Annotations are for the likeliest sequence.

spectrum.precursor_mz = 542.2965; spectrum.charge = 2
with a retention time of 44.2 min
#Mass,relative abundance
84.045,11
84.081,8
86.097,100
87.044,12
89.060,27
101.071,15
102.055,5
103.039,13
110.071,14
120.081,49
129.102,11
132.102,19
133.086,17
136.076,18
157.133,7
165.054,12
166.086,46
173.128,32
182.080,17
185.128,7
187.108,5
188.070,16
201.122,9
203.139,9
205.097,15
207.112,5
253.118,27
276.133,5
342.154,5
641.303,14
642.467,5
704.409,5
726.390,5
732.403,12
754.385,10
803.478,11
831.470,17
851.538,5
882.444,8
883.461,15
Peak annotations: 120.081 -> F immonium, 166.086 -> y(1), 173.128 -> a(2), 253.118 -> y(2), 831.470 -> b(7), 883.461 -> y(7), 732.403 -> b(6), 84.045 -> E-H2O immonium, 803.478 -> a(7), 201.122 -> b(2), 102.055 -> E immonium, 704.409 -> a(6)
Best hit: TVFREVVSF (prob. 99%)
Monoisotopic mass: 1082.5760 Da | Precursor mass error: +2.2 ppm | Matched intensity: 37% | Source protein: Cytosolic endo-beta-N-acetylglucosaminidase (ENGASE, Q8NFI3) | Protein positions: 57-65 | Observed mass: 1082.578 Da | Residues whose order the peaks leave open: T1-V2, F3-V6

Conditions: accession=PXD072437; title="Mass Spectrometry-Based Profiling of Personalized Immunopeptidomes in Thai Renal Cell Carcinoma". The sample material stems from Homo sapiens. The spectra come from peptides that were not subjected to protease digestion. Measured on Q Exactive HF.